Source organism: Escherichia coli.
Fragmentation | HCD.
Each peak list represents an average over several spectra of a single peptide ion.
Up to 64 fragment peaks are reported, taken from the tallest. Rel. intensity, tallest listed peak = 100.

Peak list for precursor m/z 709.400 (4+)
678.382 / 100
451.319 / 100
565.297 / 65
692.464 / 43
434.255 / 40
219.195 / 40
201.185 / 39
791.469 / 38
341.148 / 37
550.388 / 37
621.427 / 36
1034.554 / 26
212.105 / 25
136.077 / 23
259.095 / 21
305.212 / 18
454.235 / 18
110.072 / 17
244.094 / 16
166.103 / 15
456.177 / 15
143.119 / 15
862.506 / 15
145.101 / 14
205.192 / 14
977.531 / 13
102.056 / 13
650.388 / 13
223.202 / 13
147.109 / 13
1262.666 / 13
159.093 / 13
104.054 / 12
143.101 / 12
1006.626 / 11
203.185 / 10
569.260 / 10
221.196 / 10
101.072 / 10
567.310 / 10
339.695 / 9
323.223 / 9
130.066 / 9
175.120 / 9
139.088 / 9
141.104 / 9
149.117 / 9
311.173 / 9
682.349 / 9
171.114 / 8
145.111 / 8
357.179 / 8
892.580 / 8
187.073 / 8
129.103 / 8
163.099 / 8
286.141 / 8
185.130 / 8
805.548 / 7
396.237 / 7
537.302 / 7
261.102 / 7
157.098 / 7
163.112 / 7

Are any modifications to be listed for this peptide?
Yes, namely an iTRAQ 8-plex tag on the N-terminus and an iTRAQ 8-plex tag on K21.

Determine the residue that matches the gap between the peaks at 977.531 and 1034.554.
Between the peaks lies a gap of 57.023, matching glycine (G), for which the residue mass is 57.021.

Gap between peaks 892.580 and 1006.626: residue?
Measured gap 114.046 versus residue mass 114.043: a match to asparagine (N).

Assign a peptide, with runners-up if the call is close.
[iTRAQ8plex]-EMLIADGIDPNELLNSLAAVK[iTRAQ8plex] [0.99]

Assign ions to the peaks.
102.056  imm. E
104.054  imm. M
143.119  GI-CO internal
171.114  GI internal
185.130  IA internal
187.073  AD internal
212.105  PN internal
244.094  NE internal
286.141  DGI internal
305.212  whole tag
341.148  PNE internal
357.179  NEL internal
434.255  b_1
451.319  y_1
454.235  PNEL internal
456.177  DPNE internal
537.302  a_2
550.388  y_2
565.297  b_2
567.310  PNELL internal
621.427  y_3
650.388  a_3
678.382  b_3
692.464  y_4
791.469  b_4
805.548  y_5
862.506  b_5
892.580  y_6
977.531  b_6
1006.626  y_7
1034.554  b_7
1262.666  b_9

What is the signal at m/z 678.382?
The ion at m/z 678.382 is b_3, corresponding to the first 3 residues (EML), charge 1+.

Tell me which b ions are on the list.
b1, b2, b3, b4, b5, b6, b7 and b9.

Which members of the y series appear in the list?
y1, y2, y3, y4, y5, y6 and y7.

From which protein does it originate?
DNA-binding protein H-NS (hns, P0ACF8), residues 63 to 83.